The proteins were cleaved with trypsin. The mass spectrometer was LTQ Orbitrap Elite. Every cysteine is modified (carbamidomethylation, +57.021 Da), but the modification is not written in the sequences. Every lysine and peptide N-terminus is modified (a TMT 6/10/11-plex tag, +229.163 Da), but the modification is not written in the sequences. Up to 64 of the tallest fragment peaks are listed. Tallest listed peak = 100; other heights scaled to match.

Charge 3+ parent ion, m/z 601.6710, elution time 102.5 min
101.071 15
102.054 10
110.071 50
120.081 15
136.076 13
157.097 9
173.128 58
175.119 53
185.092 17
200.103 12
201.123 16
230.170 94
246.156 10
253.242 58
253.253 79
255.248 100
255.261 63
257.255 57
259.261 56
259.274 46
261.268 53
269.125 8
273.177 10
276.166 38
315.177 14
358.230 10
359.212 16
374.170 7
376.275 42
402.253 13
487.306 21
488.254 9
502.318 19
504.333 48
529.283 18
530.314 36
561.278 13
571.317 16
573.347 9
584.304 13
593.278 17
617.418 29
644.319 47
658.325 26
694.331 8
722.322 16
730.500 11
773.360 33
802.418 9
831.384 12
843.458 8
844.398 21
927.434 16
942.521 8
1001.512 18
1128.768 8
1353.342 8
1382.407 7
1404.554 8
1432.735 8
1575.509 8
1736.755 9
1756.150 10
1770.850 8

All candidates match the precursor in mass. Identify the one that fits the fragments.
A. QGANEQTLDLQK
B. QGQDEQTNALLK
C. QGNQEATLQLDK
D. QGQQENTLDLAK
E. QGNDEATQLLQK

Option E: QGNDEATQLLQK.

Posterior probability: 99%
Peak identities:
376.275,y1 +K
504.333,y2 +Q
617.418,y3 +L
730.500,y4 +L
358.230,b1 +Q
644.319,b4 +GND
773.360,b5 +E
844.398,b6 +A
487.306,y2-17
927.434,b7-18
101.071,Imm-Q
102.054,Imm-E
230.170,tag ion